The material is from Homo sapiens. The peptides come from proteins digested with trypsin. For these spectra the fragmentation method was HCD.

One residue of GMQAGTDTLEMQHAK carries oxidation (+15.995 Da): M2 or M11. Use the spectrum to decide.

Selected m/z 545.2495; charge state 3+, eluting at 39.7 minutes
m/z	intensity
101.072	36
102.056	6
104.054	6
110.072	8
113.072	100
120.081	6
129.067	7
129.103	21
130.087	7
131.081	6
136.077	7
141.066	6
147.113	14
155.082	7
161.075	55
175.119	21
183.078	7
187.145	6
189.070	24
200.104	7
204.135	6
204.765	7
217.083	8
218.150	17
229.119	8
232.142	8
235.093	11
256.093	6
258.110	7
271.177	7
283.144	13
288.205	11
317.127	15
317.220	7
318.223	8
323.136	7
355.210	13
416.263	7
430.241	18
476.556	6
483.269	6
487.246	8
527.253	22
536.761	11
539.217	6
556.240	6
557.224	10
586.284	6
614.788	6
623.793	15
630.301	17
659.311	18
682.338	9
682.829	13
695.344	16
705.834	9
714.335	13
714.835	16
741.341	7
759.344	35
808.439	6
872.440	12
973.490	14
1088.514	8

Result: site M11, GMQAGTDTLEM[Oxidation]QHAK. Putting the modification on M11 matches b2 at 189.070, y12 2+ at 659.311 and y6 at 759.344; putting it on M2 does not.

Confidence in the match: 99%
Assigned peaks:
- 101.072: Q immonium
- 102.056: E immonium
- 104.054: M immonium
- 110.072: H immonium
- 129.067: internal AG
- 129.103: y1-H2O
- 130.087: y1-NH3
- 147.113: y1
- 161.075: a2
- 189.070: b2
- 200.104: internal QA
- 217.083: internal TD
- 218.150: y2
- 317.127: b3
- 355.210: y3
- 483.269: y4
- 487.246: y8 2+
- 586.284: y10-H2O 2+
- 614.788: y11-H2O 2+
- 623.793: y11 2+
- 630.301: y5
- 659.311: y12 2+
- 714.335: y13-H2O 2+
- 714.835: y13-NH3 2+
- 741.341: y6-H2O
- 759.344: y6
- 808.439: y7-CH4SO
- 872.440: y7
- 973.490: y8
- 1088.514: y9